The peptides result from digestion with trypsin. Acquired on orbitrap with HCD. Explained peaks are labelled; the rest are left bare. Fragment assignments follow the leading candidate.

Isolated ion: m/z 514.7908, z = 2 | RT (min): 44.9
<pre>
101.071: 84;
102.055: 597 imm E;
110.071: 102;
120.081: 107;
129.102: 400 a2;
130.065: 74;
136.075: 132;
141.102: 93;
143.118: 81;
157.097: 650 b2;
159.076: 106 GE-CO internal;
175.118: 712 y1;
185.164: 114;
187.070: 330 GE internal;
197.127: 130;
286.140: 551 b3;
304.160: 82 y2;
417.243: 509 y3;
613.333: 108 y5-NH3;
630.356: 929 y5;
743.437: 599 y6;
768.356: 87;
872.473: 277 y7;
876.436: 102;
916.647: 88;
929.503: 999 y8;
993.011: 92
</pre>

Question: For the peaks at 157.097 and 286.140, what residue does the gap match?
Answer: The peaks are 129.043 apart, matching glutamate (E) with residue mass 129.043.

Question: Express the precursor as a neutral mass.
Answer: 1027.567 Da; that is (m/z − 1.00728) times 2.

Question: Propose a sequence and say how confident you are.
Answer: VGEINVIER
Match confidence: 99%

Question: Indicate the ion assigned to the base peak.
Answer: mz=929.503; ion=y8; description=the last 8 residues (GEINVIER), charge 1+

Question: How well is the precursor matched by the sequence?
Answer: +0.8 ppm, based on a calculated m/z of 514.7904.

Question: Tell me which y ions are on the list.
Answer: y1, y2, y3, y5, y6, y7 and y8.

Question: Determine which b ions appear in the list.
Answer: b2 and b3.